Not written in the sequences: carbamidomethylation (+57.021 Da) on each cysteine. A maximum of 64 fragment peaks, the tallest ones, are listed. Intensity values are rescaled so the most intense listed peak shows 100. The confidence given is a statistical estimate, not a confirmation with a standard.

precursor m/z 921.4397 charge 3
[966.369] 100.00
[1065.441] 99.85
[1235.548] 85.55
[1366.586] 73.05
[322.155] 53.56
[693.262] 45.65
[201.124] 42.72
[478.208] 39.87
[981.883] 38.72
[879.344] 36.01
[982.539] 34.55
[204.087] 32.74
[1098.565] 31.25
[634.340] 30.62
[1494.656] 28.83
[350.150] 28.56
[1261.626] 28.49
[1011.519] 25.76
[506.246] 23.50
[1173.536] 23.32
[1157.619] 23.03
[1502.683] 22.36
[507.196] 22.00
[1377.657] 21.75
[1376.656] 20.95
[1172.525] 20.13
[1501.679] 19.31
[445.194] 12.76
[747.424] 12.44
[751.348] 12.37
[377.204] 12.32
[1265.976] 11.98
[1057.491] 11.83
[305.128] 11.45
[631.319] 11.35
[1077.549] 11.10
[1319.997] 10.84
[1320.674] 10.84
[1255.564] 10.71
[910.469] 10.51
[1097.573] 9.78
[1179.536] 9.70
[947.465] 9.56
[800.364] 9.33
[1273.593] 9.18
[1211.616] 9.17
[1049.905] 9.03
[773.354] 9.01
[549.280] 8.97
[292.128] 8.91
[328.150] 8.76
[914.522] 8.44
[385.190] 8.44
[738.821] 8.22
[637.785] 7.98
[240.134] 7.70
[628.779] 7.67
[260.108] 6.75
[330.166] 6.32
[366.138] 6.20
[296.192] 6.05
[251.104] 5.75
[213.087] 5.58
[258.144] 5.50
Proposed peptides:
  SLEDFAHSGIDTIDYSTYLKETEK (confidence 0.99)
PTMs: none; Elemental formula: C122H184N28O45; Share of listed intensity explained: 36%; Bonds covered: 14 of 23; Species: Mus musculus; Neutral mass: 2761.297 Da; Order not fixed by the main ion series: S1-L2, F5-H7, S8-I10, T12-I13, T17-Y18, T22-K24
Fragment ions: 201.12 [b2+], 258.14 [y2-H2O+], 330.17 [b3+], 377.20 [y3+], 445.19 [b4+], 506.25 [y4+], 631.32 [y10++], 634.34 [y5+], 747.42 [y6+], 751.35 [b14++], 800.36 [b7+], 1011.52 [y8+], 1057.49 [b10+], 1098.57 [y9+], 1172.53 [b11+], 1173.54 [b11+ 13C], 1235.55 [b22-NH3++], 1255.56 [b12-H2O+], 1261.63 [y10+], 1376.66 [y11+], 1377.66 [y11+ 13C], 1501.68 [b14+], 1502.68 [b14+ 13C]

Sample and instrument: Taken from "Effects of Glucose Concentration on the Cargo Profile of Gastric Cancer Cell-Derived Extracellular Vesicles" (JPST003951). Organism(s): Mus musculus. Sample conditions: strain: GAN-KP gastric cancer cells; material: extracellular vesicles from conditioned medium. The protease used was trypsin. Acquisition was done on Q Exactive.